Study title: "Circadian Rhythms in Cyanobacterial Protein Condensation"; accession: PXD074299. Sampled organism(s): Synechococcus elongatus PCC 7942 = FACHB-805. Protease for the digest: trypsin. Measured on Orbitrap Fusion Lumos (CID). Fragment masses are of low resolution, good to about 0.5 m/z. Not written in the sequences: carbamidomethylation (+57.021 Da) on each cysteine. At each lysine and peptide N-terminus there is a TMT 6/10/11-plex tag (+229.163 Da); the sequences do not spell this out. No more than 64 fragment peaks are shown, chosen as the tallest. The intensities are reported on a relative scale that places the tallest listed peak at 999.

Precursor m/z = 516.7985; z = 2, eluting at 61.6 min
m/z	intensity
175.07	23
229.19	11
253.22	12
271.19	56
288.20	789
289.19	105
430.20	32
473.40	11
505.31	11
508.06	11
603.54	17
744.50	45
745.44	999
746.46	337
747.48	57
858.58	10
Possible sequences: {"AESIDLR": "95%"}
Mods: only the fixed ones
Formula: C41[13C]4H78N11[15N]O15
Theoretical neutral mass: 1031.5814 Da
Precursor mass error: +1.0 ppm
Share of listed intensity explained: 89%
Bond coverage: 3 of 6
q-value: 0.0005
Neutral mass: 1031.582 Da
Order taken from the database: A1-E2, S3-D5
Peak assignments: y1 at 175.07 | y2 at 288.20 | b2 at 430.20 | b5 at 745.44 | b6 at 858.58 | y2-NH3 at 271.19 | b5 isotope at 746.46